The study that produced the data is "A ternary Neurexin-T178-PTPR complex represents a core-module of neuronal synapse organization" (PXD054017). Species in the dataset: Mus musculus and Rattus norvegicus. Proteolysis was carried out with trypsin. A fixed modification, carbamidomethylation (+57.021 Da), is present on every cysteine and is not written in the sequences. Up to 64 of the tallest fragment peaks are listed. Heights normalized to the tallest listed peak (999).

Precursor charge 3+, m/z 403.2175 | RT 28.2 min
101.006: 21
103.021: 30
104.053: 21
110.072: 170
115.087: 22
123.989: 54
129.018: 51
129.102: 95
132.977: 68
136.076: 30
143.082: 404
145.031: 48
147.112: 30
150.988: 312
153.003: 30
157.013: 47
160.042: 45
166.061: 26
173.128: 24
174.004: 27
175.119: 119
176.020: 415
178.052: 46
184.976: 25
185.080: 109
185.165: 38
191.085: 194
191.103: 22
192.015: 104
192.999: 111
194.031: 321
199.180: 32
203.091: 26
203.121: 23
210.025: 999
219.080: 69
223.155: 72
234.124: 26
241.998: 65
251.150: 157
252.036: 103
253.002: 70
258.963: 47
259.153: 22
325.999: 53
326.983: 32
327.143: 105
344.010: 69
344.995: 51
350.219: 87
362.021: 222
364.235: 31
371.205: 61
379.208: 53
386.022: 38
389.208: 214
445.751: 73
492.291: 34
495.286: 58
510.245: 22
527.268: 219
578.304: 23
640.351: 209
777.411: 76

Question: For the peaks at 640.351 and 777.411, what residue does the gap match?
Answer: Gap 137.060: histidine (H), residue mass 137.059.

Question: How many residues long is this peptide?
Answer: 10 residues.

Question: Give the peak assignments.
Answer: 175.119 y1, 527.268 y4, 640.351 y5, 777.411 y6, 389.208 y6^2, 445.751 y7^2, 495.286 y8^2, 219.080 b2, 510.245 y4-17, 191.085 a2, 350.219 internal VLH, 364.235 internal LHL, 104.053 immonium M, 110.072 immonium H

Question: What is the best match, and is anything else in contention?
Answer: SMVLHLHSQR - 99%